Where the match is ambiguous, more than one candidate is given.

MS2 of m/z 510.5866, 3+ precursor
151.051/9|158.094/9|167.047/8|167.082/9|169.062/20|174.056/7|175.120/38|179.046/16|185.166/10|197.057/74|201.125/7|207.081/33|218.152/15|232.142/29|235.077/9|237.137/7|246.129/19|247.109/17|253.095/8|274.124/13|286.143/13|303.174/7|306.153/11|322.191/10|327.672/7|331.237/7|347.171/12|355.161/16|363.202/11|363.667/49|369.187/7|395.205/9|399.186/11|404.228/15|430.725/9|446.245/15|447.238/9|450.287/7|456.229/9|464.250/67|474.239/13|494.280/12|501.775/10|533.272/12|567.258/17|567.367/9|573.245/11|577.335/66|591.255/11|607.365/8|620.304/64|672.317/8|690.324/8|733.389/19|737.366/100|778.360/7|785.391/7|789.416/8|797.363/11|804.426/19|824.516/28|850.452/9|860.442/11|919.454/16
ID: KN[-17.0265]TFHDAISETQR
Probability correct: 0.70
Also possible: something unlisted (0.30)
Precursor neutral mass: 1528.738 Da
Annotation:
175.120 → y1
404.228 → y3
533.272 → y4
620.304 → y5
733.389 → y6
804.426 → y7
919.454 → y8
474.239 → b4
306.153 → b5(2+)
363.667 → b6(2+)
797.363 → b7
399.186 → b7(2+)
158.094 → y1-NH3
456.229 → b4-H2O
446.245 → a4

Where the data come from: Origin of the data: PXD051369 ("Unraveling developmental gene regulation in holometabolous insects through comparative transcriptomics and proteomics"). Sample from Bombyx mori. Sample details: material: whole animal; time: egg, freshly laid (white); stage: egg. The proteins underwent trypsin digestion. Acquired on Orbitrap Exploris 480 with HCD.